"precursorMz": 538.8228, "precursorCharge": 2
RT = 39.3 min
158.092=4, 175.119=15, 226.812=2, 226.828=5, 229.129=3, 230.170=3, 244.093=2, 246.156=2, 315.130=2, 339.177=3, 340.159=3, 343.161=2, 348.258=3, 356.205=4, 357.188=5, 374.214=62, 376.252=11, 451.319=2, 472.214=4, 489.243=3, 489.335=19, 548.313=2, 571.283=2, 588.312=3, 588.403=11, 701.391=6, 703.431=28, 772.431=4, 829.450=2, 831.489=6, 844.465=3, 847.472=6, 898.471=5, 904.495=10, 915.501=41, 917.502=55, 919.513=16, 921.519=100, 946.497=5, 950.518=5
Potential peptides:
- [TMTpro]-AIVDQAR (0.99)
Formula: C40[13C]7H82N12[15N]2O14
Theoretical neutral mass: 1075.6310 Da
Error: -0.0 ppm
Explained intensity: 42%
Measured neutral mass: 1075.631 Da
Assigned peaks:
158.092=4 y1-NH3, 175.119=15 y1, 226.812=2 none, 226.828=5 none, 229.129=3 y2-NH3, 230.170=3 none, 244.093=2 internal DQ, 246.156=2 y2, 315.130=2 internal DQA, 339.177=3 none, 340.159=3 none, 343.161=2 internal VDQ, 348.258=3 a1, 356.205=4 y3-H2O, 357.188=5 y3-NH3, 374.214=62 y3, 376.252=11 b1, 451.319=2 none, 472.214=4 y4-NH3, 489.243=3 y4, 489.335=19 b2, 548.313=2 none, 571.283=2 y5-NH3, 588.312=3 y5, 588.403=11 b3, 701.391=6 y6, 703.431=28 b4, 772.431=4 none, 829.450=2 none, 831.489=6 b5, 844.465=3 none, 847.472=6 none, 898.471=5 none, 904.495=10 none, 915.501=41 none, 917.502=55 none, 919.513=16 none, 921.519=100 none, 946.497=5 none, 950.518=5 none

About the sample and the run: The digest was prepared with trypsin. The mass spectrometer was Orbitrap Fusion Lumos.